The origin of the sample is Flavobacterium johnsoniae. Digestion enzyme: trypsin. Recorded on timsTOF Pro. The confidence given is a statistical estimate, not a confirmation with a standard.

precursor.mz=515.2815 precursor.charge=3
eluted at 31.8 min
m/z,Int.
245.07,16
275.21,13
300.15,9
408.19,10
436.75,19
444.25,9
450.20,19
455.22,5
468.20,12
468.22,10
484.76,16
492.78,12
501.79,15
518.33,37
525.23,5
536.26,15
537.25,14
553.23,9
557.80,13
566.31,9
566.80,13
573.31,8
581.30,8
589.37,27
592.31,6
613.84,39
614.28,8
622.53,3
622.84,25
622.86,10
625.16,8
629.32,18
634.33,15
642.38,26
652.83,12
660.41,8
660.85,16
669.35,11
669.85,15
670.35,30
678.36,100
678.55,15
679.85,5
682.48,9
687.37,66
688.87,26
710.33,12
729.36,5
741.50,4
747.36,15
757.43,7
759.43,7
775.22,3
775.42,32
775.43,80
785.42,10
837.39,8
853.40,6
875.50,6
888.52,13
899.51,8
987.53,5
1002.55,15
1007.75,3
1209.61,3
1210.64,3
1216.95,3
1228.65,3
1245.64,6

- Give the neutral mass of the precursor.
  (m/z − 1.00728) × 3 = 1542.823 Da.

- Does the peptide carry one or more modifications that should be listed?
  None.

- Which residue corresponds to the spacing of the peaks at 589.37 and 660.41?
  Gap 71.04: alanine (A), residue mass 71.04.

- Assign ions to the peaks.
  275.21 [y2]; 518.33 [y4]; 589.37 [y5]; 660.41 [y6]; 775.43 [y7]; 888.52 [y8]; 1002.55 [y9]; 501.79 [y9(2+)]; 566.31 [y10(2+)]; 622.84 [y11(2+)]; 687.37 [y12(2+)]; 300.15 [b3]; 642.38 [y6-H2O]; 757.43 [y7-H2O]; 492.78 [y9-H2O(2+)]; 557.80 [y10-NH3(2+)]; 613.84 [y11-H2O(2+)]; 678.36 [y12-H2O(2+)]; 566.80 [y10(2+) iso1]

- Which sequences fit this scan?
  GIELENIDAADKKK (firm, 99%)

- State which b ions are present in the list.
  b3.

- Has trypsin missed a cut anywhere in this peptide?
  2 left uncut: after K12 and K13.